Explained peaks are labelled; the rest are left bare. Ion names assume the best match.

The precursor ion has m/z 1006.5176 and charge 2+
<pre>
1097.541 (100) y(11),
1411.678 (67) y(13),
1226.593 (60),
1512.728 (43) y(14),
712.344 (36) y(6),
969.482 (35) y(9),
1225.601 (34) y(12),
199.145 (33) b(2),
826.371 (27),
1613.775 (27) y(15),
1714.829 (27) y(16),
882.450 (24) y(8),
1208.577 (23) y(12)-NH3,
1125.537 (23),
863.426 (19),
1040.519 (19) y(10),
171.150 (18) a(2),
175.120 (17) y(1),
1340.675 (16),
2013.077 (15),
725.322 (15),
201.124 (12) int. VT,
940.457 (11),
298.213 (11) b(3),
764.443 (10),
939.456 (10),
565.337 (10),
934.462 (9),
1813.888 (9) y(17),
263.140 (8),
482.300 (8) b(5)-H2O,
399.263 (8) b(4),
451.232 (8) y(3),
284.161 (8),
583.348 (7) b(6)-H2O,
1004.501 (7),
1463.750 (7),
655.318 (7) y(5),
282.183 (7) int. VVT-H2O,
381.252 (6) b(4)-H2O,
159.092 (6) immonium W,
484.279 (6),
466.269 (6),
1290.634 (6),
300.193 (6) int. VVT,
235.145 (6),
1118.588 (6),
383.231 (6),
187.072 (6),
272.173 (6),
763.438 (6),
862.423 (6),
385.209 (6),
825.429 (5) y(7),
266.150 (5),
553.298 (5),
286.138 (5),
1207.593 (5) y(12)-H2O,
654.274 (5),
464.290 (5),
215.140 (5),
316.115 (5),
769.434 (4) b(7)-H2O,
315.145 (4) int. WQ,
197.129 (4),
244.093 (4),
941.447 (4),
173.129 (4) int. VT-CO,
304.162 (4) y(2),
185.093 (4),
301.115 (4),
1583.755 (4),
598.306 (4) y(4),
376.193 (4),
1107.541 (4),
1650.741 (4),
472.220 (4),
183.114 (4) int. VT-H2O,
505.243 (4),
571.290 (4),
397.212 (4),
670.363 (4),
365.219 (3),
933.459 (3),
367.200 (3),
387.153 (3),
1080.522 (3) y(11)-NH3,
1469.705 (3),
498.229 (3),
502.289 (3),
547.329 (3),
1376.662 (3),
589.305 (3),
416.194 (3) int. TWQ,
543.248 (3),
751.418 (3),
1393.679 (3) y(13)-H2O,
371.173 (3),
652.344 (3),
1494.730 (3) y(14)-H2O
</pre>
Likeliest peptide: VVVTTTWQGASGIGGFFER (confidence 99%)
Molecular formula: C92H138N24O27
Explained intensity: 59%
Cleavages seen: 17 of 18
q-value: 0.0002
Protein's organism: Streptomyces rimosus

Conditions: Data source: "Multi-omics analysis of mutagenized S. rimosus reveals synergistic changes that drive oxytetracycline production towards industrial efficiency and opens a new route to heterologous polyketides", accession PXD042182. The biological material was derived from Streptomyces rimosus subsp. rimosus. Conditions of this sample: material: cells. The peptides result from digestion with trypsin. Run on Q Exactive HF. Multiply charged fragments may be listed at their singly charged m/z, since the data were charge-deconvoluted.